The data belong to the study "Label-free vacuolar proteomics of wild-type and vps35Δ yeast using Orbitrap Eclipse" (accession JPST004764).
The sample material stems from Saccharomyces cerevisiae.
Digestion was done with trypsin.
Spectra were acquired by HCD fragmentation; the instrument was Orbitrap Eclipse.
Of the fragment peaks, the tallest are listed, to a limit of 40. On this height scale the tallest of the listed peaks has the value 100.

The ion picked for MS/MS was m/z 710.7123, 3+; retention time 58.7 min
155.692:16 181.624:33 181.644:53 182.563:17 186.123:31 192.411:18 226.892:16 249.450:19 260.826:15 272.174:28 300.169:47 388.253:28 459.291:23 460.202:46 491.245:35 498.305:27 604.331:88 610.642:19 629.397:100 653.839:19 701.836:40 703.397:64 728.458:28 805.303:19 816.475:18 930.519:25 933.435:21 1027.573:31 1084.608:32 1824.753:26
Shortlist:
  KYYSIYDLGNNAVGLAK[Carbamidomethyl]AI: 40%
  anything else: 60%
Interpreted peaks: y3 (388.253); y4 (459.291); y6 (629.397); b12^2+ (701.836); y7 (728.458); b7 (933.435); y10 (1027.573); y11 (1084.608)